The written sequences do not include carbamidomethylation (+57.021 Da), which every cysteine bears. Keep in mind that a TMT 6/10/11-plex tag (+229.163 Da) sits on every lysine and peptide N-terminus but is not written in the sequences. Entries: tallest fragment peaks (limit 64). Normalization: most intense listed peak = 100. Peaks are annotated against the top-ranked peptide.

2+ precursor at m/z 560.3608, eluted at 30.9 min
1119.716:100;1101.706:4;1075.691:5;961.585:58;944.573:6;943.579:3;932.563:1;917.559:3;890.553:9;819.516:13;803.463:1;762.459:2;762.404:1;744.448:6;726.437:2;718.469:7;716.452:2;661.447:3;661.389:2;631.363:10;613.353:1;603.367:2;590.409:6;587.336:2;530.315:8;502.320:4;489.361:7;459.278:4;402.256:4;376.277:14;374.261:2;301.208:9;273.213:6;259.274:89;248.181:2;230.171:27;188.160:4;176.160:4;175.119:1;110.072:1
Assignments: {"y(1) +K": 376.277, "y(2) +L": 489.361, "y(3) +T": 590.409, "y(4) +A": 661.447, "y(5) +G": 718.469, "y(6) +T": 819.516, "b(1) +A": 301.208, "b(2) +T": 402.256, "b(3) +G": 459.278, "b(4) +A": 530.315, "b(5) +T": 631.363, "b(6) +L": 744.448, "b(5)-H2O": 613.353, "b(6)-H2O": 726.437, "a(1)": 273.213, "a(2)": 374.261, "a(4)": 502.320, "a(5)": 603.367, "a(6)": 716.452, "p": 1119.716, "whole tag": 230.171}
Proposed sequence: ATGATLK (confidence 99%)
Error: +0.5 ppm | From protein: Cysteine desulfurase SufS (sufS, O32164) | Protein's organism: Bacillus subtilis | Measured neutral mass: 1118.707 Da | Stretches of unproven order: none

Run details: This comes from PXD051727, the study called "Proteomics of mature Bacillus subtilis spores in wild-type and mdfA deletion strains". Taxonomy: Bacillus subtilis PY79. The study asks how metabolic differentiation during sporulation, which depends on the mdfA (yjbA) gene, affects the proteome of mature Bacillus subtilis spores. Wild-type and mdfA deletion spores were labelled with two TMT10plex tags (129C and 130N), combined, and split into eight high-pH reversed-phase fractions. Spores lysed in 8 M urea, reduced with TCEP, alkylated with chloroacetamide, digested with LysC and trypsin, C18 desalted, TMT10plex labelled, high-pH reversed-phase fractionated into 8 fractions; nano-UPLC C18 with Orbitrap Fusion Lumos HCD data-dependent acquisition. The sample: strain: PY79; material: mature spores; extract: high pH reversed-phase peptide fraction; fraction: 5. The proteins had been digested by trypsin.